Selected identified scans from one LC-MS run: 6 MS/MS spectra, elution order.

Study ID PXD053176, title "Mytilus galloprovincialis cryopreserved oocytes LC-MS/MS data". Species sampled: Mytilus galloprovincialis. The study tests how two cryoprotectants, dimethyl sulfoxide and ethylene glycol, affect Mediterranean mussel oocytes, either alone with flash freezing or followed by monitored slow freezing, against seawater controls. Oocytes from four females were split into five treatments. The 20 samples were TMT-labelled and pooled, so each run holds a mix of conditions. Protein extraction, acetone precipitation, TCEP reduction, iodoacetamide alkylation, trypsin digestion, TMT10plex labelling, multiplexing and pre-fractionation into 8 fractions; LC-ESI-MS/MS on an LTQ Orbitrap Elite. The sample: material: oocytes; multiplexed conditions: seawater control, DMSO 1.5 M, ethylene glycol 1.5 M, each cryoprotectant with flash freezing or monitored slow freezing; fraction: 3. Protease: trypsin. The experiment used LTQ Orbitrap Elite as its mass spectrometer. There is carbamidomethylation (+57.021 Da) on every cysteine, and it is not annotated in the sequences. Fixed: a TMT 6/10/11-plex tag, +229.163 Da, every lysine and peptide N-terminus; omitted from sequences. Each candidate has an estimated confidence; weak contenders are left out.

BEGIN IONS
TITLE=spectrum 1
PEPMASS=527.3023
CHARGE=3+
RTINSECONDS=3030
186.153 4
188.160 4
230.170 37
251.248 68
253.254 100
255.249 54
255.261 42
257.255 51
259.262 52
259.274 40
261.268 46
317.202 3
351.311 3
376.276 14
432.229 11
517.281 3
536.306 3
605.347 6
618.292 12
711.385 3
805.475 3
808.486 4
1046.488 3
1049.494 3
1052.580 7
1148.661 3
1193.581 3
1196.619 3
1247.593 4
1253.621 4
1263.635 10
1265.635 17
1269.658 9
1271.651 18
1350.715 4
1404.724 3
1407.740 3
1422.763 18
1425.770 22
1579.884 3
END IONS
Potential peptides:
- SDADKNDK (good)
Chemical formula: C58[13C]12H117N14[15N]3O23; Bond coverage: 5 of 7; Neutral mass: 1578.885 Da
Fragment ions: 230.170 (whole tag); 317.202 (b1); 376.276 (y1); 432.229 (b2); 605.347 (y3); 618.292 (b4); 1148.661 (y6); 1579.884 (parent)

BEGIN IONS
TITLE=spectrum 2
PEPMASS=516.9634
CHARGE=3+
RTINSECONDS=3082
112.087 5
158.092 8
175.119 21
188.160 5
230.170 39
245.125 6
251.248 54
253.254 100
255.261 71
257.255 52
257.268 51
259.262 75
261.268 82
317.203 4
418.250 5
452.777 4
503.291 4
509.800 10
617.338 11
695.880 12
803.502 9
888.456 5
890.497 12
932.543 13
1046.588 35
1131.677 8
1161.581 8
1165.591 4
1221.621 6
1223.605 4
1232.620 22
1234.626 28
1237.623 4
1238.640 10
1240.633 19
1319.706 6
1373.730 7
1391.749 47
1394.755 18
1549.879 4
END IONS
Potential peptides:
- SEKENLQSR (good)
Chemical formula: C59[13C]8H115N17[15N]2O22; Bond coverage: 5 of 8; Source protein: Golgi integral membrane protein 4 (MGAL_10B053528, A0A8B6G398); Location: 61-69; Neutral mass: 1547.868 Da
Fragment ions: 112.087 (immonium R-NH3); 158.092 (y1-NH3); 175.119 (y1); 230.170 (whole tag); 245.125 (y2-NH3); 317.203 (b1); 418.250 (a2); 503.291 (y4); 617.338 (y5); 803.502 (b3); 932.543 (b4); 1046.588 (b5)

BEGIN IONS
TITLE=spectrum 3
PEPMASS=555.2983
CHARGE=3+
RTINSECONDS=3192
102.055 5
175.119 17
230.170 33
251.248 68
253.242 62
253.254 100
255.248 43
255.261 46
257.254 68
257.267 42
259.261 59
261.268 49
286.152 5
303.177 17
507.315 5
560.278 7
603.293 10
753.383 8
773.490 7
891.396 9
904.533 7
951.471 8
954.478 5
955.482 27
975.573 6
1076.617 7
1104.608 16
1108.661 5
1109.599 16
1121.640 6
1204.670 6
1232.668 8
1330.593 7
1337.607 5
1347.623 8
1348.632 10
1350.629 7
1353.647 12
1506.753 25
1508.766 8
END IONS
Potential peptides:
- GKEMAEQEQR (good)
Chemical formula: C63[13C]8H120N18[15N]2O23S; Bond coverage: 7 of 9; Neutral mass: 1662.873 Da
Fragment ions: 102.055 (immonium E); 175.119 (y1); 230.170 (whole tag); 286.152 (y2-NH3); 303.177 (y2); 560.278 (y4); 773.490 (b3); 891.396 (y7); 904.533 (b4); 975.573 (b5); 1076.617 (a6); 1104.608 (b6); 1204.670 (a7); 1232.668 (b7)

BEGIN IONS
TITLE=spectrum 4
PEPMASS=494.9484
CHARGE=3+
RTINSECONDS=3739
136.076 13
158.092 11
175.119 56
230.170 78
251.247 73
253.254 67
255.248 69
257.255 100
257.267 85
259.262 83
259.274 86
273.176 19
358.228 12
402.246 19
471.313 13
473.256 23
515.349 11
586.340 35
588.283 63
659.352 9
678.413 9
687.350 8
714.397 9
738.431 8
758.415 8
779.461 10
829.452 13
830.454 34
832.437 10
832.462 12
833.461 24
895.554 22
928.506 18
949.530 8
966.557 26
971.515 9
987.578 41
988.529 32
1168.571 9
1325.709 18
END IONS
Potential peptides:
- AGDDVTYKR (firm)
Chemical formula: C59[13C]8H109N15[15N]2O20; Bond coverage: 5 of 8; Source protein: CSD domain-containing protein (MGAL_10B093451, A0A8B6EPF3); Location: 92-100; Neutral mass: 1481.823 Da
Fragment ions: 136.076 (immonium Y); 158.092 (y1-NH3); 175.119 (y1); 230.170 (whole tag); 358.228 (b2); 473.256 (b3); 515.349 (y2-NH3); 588.283 (b4); 659.352 (a5); 678.413 (y3-NH3); 687.350 (b5); 779.461 (y4-NH3); 895.554 (y5)

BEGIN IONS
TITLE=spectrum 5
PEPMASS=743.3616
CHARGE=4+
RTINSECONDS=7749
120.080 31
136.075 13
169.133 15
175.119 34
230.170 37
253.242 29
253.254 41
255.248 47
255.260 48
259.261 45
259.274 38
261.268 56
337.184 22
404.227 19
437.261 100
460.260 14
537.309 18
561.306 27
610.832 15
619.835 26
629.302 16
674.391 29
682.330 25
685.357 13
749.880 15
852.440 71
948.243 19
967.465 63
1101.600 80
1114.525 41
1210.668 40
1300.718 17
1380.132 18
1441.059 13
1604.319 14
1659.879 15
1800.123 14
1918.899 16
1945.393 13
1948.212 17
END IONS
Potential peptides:
- VLREDTASHMETEQFDGIACYLR (good)
Chemical formula: C124[13C]4H201N34[15N]O42S2; Bond coverage: 9 of 22; Source protein: Uncharacterized protein (MGAL_10B055462, A0A8B6GZE3); Location: 368-390; Neutral mass: 2969.417 Da
Fragment ions: 120.080 (immonium F); 136.075 (immonium Y); 175.119 (y1); 230.170 (whole tag); 610.832 (b9-H2O²⁺); 619.835 (b9²⁺); 682.330 (y5); 685.357 (b10²⁺); 749.880 (b11²⁺); 852.440 (y7); 967.465 (y8); 1101.600 (b8); 1114.525 (y9)

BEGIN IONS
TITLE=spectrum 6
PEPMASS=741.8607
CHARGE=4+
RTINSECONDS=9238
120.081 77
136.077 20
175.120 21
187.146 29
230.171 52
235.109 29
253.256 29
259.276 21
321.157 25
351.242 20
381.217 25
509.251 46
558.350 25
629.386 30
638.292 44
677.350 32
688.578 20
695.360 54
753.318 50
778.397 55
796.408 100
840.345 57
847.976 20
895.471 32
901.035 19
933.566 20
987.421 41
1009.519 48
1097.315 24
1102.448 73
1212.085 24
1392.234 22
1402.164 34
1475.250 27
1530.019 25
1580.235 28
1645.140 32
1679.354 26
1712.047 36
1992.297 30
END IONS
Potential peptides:
- YGGSTTVNPSLTINDLDFSDEGNYR (good)
Chemical formula: C125[13C]4H195N32[15N]O47; Bond coverage: 11 of 24; Source protein: Hemicentin (MGAL_10B047027, A0A8B6FU41); Location: 85-109; Neutral mass: 2963.414 Da
Fragment ions: 120.081 (immonium F); 136.077 (immonium Y); 175.120 (y1); 230.171 (whole tag); 235.109 (int. FS); 321.157 (y2-NH3); 509.251 (y4); 638.292 (y5); 677.350 (b5-H2O); 695.360 (b5); 753.318 (y6); 778.397 (b6-H2O); 796.408 (b6); 840.345 (y7); 895.471 (b7); 987.421 (y8); 1009.519 (b8); 1102.448 (y9)